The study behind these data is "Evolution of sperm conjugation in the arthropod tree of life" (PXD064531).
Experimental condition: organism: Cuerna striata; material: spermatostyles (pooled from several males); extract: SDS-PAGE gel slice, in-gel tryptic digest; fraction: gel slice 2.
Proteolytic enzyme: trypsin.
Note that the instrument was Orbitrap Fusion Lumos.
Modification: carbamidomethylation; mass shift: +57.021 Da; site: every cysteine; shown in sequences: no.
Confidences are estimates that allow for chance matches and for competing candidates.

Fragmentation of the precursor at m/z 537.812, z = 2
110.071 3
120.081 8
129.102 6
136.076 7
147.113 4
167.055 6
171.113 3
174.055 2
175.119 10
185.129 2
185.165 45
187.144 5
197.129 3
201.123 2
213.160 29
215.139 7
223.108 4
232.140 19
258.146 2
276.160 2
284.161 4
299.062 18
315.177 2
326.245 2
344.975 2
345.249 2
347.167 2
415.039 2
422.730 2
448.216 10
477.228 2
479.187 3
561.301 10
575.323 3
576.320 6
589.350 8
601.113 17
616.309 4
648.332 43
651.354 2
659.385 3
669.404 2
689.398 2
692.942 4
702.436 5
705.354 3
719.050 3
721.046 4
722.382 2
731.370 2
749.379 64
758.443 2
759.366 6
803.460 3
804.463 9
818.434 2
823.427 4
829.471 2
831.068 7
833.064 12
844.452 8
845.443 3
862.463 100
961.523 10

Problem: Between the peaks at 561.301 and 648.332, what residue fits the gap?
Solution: The gap is 87.031, which matches serine (S), residue mass 87.032.

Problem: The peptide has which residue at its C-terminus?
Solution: R, arginine.

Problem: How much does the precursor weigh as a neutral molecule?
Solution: Mass (neutral) 1073.609 Da, computed as (m/z − 1.00728) × 2.

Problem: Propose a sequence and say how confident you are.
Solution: LVLTSLTDGR - very high, 99%

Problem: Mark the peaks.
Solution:
  175.119 y1
  232.140 y2
  347.167 y3
  448.216 y4
  561.301 y5
  648.332 y6
  749.379 y7
  862.463 y8
  213.160 b2
  326.245 b3
  731.370 y7-H2O
  844.452 y8-H2O
  845.443 y8-NH3
  422.730 y8-H2O^2
  185.165 a2
  187.144 internal LT-CO
  197.129 internal LT-H2O
  201.123 internal SL
  215.139 internal LT

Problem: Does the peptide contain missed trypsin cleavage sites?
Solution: No missed cleavages.

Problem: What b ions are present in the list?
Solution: b2 and b3.

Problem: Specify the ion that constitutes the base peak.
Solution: mz=862.463; ion=y8; description=the last 8 residues (LTSLTDGR), charge 1+

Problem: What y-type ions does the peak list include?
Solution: y1, y2, y3, y4, y5, y6, y7 and y8.